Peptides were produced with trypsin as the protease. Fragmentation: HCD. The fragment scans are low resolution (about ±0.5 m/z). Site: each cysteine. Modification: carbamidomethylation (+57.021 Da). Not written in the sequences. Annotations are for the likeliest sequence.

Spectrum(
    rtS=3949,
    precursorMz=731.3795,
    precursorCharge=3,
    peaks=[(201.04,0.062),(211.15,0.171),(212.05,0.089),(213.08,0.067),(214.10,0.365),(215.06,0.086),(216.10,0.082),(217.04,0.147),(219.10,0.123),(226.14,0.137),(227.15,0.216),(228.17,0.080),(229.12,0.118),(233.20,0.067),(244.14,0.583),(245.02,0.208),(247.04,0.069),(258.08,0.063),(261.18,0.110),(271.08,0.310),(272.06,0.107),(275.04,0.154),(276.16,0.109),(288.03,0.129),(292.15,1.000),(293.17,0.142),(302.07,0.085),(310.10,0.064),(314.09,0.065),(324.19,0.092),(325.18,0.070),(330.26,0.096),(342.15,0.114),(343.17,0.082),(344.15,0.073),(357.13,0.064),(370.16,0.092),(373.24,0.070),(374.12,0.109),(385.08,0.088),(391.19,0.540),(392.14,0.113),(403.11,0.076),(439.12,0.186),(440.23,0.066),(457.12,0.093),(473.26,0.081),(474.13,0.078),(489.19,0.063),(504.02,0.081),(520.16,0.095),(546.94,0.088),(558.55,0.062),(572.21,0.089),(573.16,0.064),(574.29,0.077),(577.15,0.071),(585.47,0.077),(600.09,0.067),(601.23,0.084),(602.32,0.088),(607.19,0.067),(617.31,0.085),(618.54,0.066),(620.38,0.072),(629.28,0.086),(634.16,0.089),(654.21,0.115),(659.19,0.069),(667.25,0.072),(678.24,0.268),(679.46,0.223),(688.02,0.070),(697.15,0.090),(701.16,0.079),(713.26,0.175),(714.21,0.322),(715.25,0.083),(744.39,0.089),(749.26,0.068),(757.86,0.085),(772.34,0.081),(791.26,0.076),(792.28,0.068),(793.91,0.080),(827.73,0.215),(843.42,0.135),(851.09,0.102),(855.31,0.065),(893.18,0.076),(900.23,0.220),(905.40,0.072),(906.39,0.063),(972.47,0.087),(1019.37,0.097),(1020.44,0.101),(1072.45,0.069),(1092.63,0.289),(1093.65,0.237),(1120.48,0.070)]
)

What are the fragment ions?
y2 +PK	244.14
y5 +TWF	678.24
y7 +NI	905.40
y8 +N	1019.37
y9 +T	1120.48
b2 +YQ	292.15
b5 +VPL	601.23
b6 +I	714.21
b9 +DGW	1072.45
b13²⁺	757.86
y2-H2O	226.14
y2-NH3	227.15
b2-NH3	275.04
b3-NH3 or y3-NH3	374.12
y3 or b3	391.19
b6 isotope	715.25

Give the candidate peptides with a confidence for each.
YQVPLIDGWTNNITWFPK (confidence 0.99)

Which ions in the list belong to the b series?
b2, b5, b6, b9 and b13.

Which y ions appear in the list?
y2, y5, y7, y8 and y9.

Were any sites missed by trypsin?
Count: 0.

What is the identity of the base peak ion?
The peak at m/z 292.15 belongs to b2, i.e. the first 2 residues (YQ), charge 1+.